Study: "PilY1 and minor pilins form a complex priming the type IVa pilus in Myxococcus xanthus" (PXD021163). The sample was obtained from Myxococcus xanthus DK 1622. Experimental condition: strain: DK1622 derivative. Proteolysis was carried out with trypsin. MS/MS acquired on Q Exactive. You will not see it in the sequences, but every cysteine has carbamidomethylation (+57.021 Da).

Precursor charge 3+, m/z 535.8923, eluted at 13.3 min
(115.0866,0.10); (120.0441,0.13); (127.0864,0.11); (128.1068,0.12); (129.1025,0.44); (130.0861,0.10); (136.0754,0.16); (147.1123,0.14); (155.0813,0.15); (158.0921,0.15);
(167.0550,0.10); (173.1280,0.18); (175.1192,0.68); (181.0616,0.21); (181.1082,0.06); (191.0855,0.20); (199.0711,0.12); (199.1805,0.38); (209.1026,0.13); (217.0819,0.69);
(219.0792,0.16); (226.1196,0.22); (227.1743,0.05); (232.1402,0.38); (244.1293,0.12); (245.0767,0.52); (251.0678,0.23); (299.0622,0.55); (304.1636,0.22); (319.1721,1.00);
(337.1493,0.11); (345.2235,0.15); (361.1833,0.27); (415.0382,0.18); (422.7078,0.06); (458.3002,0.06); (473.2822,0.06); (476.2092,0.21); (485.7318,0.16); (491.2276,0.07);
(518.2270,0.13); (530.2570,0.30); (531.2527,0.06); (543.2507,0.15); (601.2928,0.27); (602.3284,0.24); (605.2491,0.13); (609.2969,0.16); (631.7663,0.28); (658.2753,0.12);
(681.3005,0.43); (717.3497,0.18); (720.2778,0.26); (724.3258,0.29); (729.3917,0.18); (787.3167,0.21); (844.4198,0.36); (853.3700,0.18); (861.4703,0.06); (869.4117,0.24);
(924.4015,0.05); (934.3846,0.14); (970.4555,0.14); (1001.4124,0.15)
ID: DEVGRDDVDEDEGR
Confidence: 0.99
Competing matches: none in contention
Calculated mass: 1604.6550 Da
Intensity explained: 32%
Bond coverage: 9 of 13
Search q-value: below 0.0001
Species: Myxococcus xanthus
Marked peaks: 158.0921 (y1-NH3), 175.1192 (y1), 217.0819 (a2), 232.1402 (y2), 245.0767 (b2), 361.1833 (y3), 476.2092 (y4), 605.2491 (y5), 631.7663 (y11²⁺), 681.3005 (y12²⁺), 720.2778 (y6), 787.3167 (b7), 1001.4124 (b9)
Probable second peptide in the scan: M(ox)AEDGTFER (2+, m/z 536.22): 219.0792 (b2), 304.1636 (y2), 609.2969 (y5), 724.3258 (y6), 853.3700 (y7), 924.4015 (y8)